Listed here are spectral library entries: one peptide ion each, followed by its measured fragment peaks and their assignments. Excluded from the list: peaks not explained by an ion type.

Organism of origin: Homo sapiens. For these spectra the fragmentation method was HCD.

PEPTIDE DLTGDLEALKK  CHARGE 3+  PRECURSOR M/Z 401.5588
84.045 = 67 "E-18 immonium" | 84.081 = 133 "K-17 immonium" | 86.097 = 663 "L/I immonium" | 88.040 = 57 "a1" | 102.055 = 87 "E immonium"
129.102 = 246 "y1-18" | 130.087 = 71 "y1-17" | 131.082 = 76 "int(TG-28)" | 147.113 = 109 "y1" | 159.076 = 118 "int(TG)"
201.123 = 999 "a2" | 229.118 = 117 "b2" | 274.103 = 144 "int(TGD)" | 275.208 = 84 "y2" | 314.171 = 40 "int(LEA)"
351.233 = 39 "y6(2+)" | 388.293 = 68 "y3" | 408.746 = 37 "y7(2+)" | 437.256 = 122 "y8(2+)" | 459.329 = 135 "y4"
487.779 = 207 "y9(2+)" | 588.372 = 150 "y5" | 701.456 = 118 "y6" | 816.483 = 96 "y7" | 873.503 = 111 "y8"
Chance of being right: 0.99

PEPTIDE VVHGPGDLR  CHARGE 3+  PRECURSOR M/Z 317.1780
110.072 = 180 "H immonium" | 158.093 = 30 "y1-17" | 168.605 = 25 "b3(2+)" | 171.150 = 34 "a2" | 175.119 = 115 "y1"
195.088 = 130 "int(HG)" | 209.140 = 82 "int(VH-28)" | 237.134 = 378 "int(VH)" | 271.176 = 40 "y2-17" | 279.156 = 25 "y5(2+)"
288.203 = 999 "y2" | 294.156 = 79 "int(VHG)" | 327.130 = 44 "int(GPGD)" | 336.203 = 32 "b3" | 376.195 = 89 "y7(2+)"
393.224 = 24 "b4" | 403.231 = 45 "y3" | 460.251 = 62 "y4" | 557.309 = 92 "y5" | 597.305 = 26 "y6-17"
614.325 = 409 "y6"
Chance of being right: 0.99

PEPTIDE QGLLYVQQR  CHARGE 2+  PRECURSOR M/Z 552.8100
136.077 = 42 "Y immonium" | 158.094 = 80 "a2" | 168.078 = 350 "b2-18" | 175.121 = 245 "y1" | 186.089 = 105 "b2"
281.164 = 186 "b3-18" | 282.146 = 196 "b3-17" | 286.153 = 35 "y2-17" | 299.173 = 247 "b3" | 303.181 = 36 "y2"
394.248 = 88 "b4-18" | 395.233 = 128 "b4-17" | 414.212 = 36 "y3-17" | 431.239 = 229 "y3" | 530.309 = 741 "y4"
543.810 = 370 "parent-18(2+)" | 557.314 = 32 "b5-18" | 676.349 = 95 "y5-17" | 693.373 = 999 "y5" | 806.458 = 500 "y6"
919.548 = 184 "y7" | 976.565 = 80 "y8"
Chance of being right: 0.90